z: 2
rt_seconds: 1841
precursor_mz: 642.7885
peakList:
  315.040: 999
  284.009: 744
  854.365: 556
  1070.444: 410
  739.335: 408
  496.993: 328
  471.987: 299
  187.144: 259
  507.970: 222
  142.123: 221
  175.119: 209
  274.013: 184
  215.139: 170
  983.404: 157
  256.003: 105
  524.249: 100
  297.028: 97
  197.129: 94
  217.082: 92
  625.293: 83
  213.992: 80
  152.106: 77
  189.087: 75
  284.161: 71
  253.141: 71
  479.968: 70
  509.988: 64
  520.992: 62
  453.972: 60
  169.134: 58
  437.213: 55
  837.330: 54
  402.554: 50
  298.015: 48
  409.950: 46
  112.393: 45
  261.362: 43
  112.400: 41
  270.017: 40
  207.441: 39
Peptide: LTSEDNTSFDR
Assignment confidence: secure, 99%
Other possibilities: nothing close
Chemical formula: C52H81N15O23
Calculated monoisotopic mass: 1283.5630 Da
Precursor mass error: -0.4 ppm
Share of listed intensity explained: 38%
Bond coverage: 8 of 10
From protein: Src-like-adapter (SLA, Q13239)
Measured neutral mass: 1283.562 Da
Order not shown by the fragments: L1-T2, F9-D10
Identified fragments:
y(1)	175.119
a(2)	187.144
b(2)-H2O	197.129
b(2)	215.139
b(3)-H2O	284.161
y(3)	437.213
y(4)	524.249
y(5)	625.293
y(6)	739.335
y(7)-NH3	837.330
y(7)	854.365
y(8)	983.404
y(9)	1070.444

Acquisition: The sample was prepared from Homo sapiens. Fragmentation used: HCD.